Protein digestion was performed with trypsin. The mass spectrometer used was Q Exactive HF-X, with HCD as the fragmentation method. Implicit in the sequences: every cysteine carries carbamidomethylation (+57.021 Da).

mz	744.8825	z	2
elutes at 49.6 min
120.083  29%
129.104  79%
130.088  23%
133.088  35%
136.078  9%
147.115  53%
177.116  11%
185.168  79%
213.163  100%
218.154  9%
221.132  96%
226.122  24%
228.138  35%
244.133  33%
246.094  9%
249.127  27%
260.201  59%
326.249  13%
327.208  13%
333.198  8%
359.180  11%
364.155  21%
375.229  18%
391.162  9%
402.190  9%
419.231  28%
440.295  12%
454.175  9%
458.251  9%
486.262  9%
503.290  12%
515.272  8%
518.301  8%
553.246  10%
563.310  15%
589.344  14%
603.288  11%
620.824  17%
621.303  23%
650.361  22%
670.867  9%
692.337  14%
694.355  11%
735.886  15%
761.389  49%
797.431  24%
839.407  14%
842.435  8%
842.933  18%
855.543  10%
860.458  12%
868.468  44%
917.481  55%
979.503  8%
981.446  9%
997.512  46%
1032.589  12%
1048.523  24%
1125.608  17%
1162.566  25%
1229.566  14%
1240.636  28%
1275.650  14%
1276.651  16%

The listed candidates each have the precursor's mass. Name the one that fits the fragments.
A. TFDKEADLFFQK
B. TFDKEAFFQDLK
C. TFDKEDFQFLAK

TFDKEAFFQDLK, candidate B.

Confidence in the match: 99%
Annotated peaks: a2+ = 221.132, y1-H2O+ = 129.104, y2+ = 260.201, y1+ = 147.115, y8+ = 997.512, y7+ = 868.468, int(DK) = 244.133, imm. F = 120.083, y10+ = 1240.636, b2+ = 249.127, y6+ = 797.431, b5+ = 621.303, y1-NH3+ = 130.088, y5+ = 650.361, b3+ = 364.155, y3+ = 375.229, y9+ = 1125.608, y10++ = 620.824, y9++ = 563.310, b6+ = 692.337, b10+ = 1229.566, b7+ = 839.407, y4+ = 503.290, y11++ = 694.355, b5-H2O+ = 603.288, y4-NH3+ = 486.262, y8-H2O+ = 979.503
Another precursor seems to contribute: IVINMGVGDAVSNAK [z=2] - b2+ = 213.163, y2+ = 218.154, b3+ = 326.249, y4+ = 419.231, b4+ = 440.295, y5+ = 518.301, y8+ = 761.389, y9+ = 860.458, y10+ = 917.481, y11+ = 1048.523, y12+ = 1162.566, y13+ = 1275.650